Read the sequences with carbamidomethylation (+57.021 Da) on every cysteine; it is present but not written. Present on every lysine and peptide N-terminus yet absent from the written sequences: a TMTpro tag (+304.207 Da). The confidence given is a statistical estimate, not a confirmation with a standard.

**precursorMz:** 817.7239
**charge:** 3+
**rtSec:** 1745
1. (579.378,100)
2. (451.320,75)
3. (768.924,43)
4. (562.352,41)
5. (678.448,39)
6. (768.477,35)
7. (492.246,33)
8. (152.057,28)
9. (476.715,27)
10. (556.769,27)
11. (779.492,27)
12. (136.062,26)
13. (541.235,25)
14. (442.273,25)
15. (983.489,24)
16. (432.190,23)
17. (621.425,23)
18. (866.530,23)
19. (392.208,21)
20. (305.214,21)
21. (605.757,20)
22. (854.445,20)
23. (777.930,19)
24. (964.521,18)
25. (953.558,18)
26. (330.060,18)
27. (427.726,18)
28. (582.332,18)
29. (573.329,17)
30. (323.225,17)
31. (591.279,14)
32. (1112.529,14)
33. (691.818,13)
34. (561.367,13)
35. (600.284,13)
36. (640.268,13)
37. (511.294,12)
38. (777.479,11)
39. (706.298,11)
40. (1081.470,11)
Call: HSAGS(+79.97)GAEESNSSSTVQK (toss-up, 55%); else HS(+79.97)AGSGAEESNSSSTVQK (toss-up, 45%)
Neutral mass: 2450.150 Da
Assignments for the first candidate: 305.214 is intact tag, 392.208 is b6-H3PO4^2, 427.726 is b7-H3PO4^2, 432.190 is b6-H2O^2, 442.273 is b1, 451.320 is y1, 476.715 is b7^2, 492.246 is b8-H3PO4^2, 511.294 is b2-H2O, 541.235 is b8^2, 556.769 is b9-H3PO4^2, 561.367 is y2-H2O, 562.352 is y2-NH3, 579.378 is y2, 582.332 is b3-H2O, 600.284 is b10-H3PO4^2, 605.757 is b9^2, 640.268 is b10-H2O^2, 678.448 is y3, 706.298 is b11^2, 779.492 is y4, 854.445 is b7-H3PO4, 866.530 is y5, 953.558 is y6, 983.489 is b8-H3PO4, 1081.470 is b8, 1112.529 is b9-H3PO4

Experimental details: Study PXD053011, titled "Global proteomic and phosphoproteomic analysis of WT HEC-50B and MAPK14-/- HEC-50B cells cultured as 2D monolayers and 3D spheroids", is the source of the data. The origin of the sample is Homo sapiens. Sample details: strain: HEC-50B; material: cells; time: 12 days culture; extract: phosphopeptides (Fe-NTA enrichment); mixed conditions: wild type and MAPK14 knockout, 2D monolayer and 3D spheroid; fraction: 1. Protease used: trypsin. Data were collected with HCD fragmentation on Orbitrap Exploris 480.